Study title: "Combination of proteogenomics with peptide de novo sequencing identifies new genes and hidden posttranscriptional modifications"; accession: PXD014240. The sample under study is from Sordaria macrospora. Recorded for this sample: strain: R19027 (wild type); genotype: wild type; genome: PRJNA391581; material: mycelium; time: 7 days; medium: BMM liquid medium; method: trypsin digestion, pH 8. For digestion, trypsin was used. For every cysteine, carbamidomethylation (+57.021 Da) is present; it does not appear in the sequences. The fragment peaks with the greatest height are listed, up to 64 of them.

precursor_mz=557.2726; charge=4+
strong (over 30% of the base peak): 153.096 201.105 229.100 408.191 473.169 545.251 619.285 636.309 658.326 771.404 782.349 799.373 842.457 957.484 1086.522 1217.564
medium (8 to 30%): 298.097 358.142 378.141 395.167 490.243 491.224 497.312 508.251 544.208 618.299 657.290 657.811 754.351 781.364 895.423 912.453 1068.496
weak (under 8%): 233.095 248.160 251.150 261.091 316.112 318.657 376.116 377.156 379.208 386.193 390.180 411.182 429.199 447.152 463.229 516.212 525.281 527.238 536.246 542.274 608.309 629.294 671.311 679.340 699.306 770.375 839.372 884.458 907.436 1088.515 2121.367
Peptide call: QEHLQYLPMEDAIIHCTK (very high, 99%)
PTMs: only the fixed ones; Theoretical neutral mass: 2225.0609 Da; Bond coverage: 13 of 17; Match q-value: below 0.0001; Protein: Phosphoketolase (SMACR_06396, A0A8S8ZI62); Location: 606-623; Taxon: Sordaria macrospora; Precursor neutral mass: 2225.061 Da; Residues whose order the peaks leave open: Q1-H3, A12-I13, T17-K18
Ions assigned: {"201.105": "internal PM-28", "229.100": "internal PM", "233.095": "internal ME-28", "248.160": "y(2)", "251.150": "internal HL", "261.091": "internal ME", "298.097": "internal HC", "316.112": "internal EDA", "318.657": "b(5)^2", "358.142": "internal PME", "376.116": "internal MED", "377.156": "b(3)-18", "378.141": "b(3)-17", "379.208": "internal HLQ", "390.180": "y(3)-18", "395.167": "b(3)", "408.191": "y(3)", "411.182": "internal IHC", "429.199": "internal EDAI", "447.152": "internal MEDA", "473.169": "internal PMED", "490.243": "b(4)-18", "491.224": "b(4)-17", "508.251": "b(4)", "527.238": "y(4)-18", "542.274": "internal HLQY", "544.208": "internal PMEDA", "545.251": "y(4)", "608.309": "a(5)", "618.299": "b(5)-18", "619.285": "b(5)-17", "636.309": "b(5)", "657.290": "internal PMEDAI", "657.811": "y(11)^2", "658.326": "y(5)", "781.364": "b(6)-18", "782.349": "b(6)-17", "799.373": "b(6)", "842.457": "y(7)", "884.458": "a(7)", "895.423": "b(7)-17", "912.453": "b(7)", "957.484": "y(8)", "1086.522": "y(9)", "1217.564": "y(10)"}